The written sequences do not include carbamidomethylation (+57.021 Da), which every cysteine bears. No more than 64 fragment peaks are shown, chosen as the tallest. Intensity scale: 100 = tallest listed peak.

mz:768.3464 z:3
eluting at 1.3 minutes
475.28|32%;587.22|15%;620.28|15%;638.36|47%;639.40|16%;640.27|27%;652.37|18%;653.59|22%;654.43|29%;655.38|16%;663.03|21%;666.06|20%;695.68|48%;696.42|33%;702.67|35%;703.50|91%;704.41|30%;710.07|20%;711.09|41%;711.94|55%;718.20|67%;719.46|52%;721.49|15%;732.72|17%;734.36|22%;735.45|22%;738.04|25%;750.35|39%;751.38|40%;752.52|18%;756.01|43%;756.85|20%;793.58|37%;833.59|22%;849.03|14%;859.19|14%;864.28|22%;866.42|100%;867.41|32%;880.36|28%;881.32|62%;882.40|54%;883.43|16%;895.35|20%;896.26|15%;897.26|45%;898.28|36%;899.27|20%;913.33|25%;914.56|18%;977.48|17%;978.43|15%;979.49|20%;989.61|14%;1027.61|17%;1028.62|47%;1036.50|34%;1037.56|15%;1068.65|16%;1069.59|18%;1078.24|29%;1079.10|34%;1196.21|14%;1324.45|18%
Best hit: none found
Precursor neutral mass: 2302.017 Da

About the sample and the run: Digest: trypsin. Tandem mass spectra were obtained on LTQ Orbitrap Velos. Fragments were measured at unit resolution, so match them within 0.5 m/z.